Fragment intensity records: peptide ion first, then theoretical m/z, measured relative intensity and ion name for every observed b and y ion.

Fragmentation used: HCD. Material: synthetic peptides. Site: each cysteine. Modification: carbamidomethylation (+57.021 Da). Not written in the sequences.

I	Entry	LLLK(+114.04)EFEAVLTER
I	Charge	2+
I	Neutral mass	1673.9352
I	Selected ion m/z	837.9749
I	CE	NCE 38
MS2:
175.119(0.170) (y1)
227.175(0.390) (b2)
304.162(0.050) (y2)
405.209(0.150) (y3)
518.293(0.210) (y4)
582.397(0.040) (b4)
617.362(0.160) (y5)
668.349(0.060) (y10 2+)
688.399(0.330) (y6)
724.891(0.020) (y11 2+)
817.441(0.340) (y7)
964.510(0.810) (y8)
1093.552(1.000) (y9)
1335.690(0.370) (y10)
1448.774(0.190) (y11)
//

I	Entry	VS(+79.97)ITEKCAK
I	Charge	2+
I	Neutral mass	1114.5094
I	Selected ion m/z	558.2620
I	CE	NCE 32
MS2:
147.113(0.140) (y1)
218.150(0.070) (y2)
267.074(0.020) (b2)
318.163(0.010) (y5 2+)
368.687(0.400) (y6 2+)
378.181(0.280) (y3)
425.229(0.080) (y7 2+)
506.276(0.330) (y4)
635.318(0.370) (y5)
736.366(1.000) (y6)
849.450(0.080) (y7)
//

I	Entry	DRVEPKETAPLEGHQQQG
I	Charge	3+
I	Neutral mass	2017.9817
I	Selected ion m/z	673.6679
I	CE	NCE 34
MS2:
204.098(0.160) (y2)
250.627(0.020) (b4 2+)
272.135(0.140) (b2)
299.153(0.010) (b5 2+)
332.156(0.050) (y3)
363.201(0.050) (b6 2+)
371.204(0.100) (b3)
427.722(0.310) (b7 2+)
460.215(0.090) (y4)
478.246(0.150) (b8 2+)
497.241(0.150) (y9 2+)
500.246(1.000) (b4)
513.764(0.140) (b9 2+)
597.299(0.150) (b5)
654.295(0.080) (y6)
711.865(0.010) (b13 2+)
725.394(0.150) (b6)
780.394(0.070) (b14 2+)
783.338(0.070) (y7)
844.424(0.060) (b15 2+)
854.437(0.070) (b7)
896.422(0.050) (y8)
908.453(0.020) (b16 2+)
955.484(0.020) (b8)
993.475(0.200) (y9)
1026.521(0.060) (b9)
//

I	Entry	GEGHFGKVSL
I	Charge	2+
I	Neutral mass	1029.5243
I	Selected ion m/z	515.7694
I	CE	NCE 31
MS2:
110.071(0.180) (imm H)
132.102(0.310) (y1)
187.071(0.180) (b2)
219.134(1.000) (y2)
244.093(0.030) (b3)
318.202(0.060) (y3)
357.172(0.110) (b7 2+)
381.152(0.440) (b4)
394.227(0.320) (y7 2+)
406.706(0.220) (b8 2+)
422.737(0.380) (y8 2+)
446.297(0.060) (y4)
450.222(0.350) (b9 2+)
487.259(0.050) (y9 2+)
503.319(0.300) (y5)
528.220(0.400) (b5)
585.242(0.180) (b6)
650.387(0.390) (y6)
713.337(0.490) (b7)
787.446(0.050) (y7)
812.405(0.400) (b8)
844.468(0.110) (y8)
899.437(0.070) (b9)
//

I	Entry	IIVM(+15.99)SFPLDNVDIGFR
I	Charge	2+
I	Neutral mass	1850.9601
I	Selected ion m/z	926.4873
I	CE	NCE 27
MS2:
175.119(0.030) (y1)
227.175(0.180) (b2)
322.187(0.010) (y2)
326.244(0.090) (b3)
379.209(0.130) (y3)
473.279(0.080) (b4)
492.293(0.110) (y4)
560.311(0.050) (b5)
573.301(0.050) (y10 2+)
607.320(0.070) (y5)
646.835(0.030) (y11 2+)
706.388(0.020) (y6)
707.380(0.070) (b6)
763.869(0.030) (y13 2+)
813.403(0.050) (y14 2+)
820.431(0.090) (y7)
935.458(0.070) (y8)
1048.542(0.030) (y9)
1145.595(1.000) (y10)
1146.586(0.620) (b10)
1292.663(0.120) (y11)
1379.695(0.170) (y12)
1526.731(0.060) (y13)
1625.799(0.030) (y14)
//

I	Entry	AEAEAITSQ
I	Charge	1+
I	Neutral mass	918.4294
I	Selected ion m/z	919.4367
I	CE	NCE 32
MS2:
147.076(0.160) (y1)
201.087(0.550) (b2)
234.108(0.160) (y2)
272.124(1.000) (b3)
401.167(0.540) (b4)
448.240(0.130) (y4)
472.204(0.900) (b5)
585.288(0.150) (b6)
//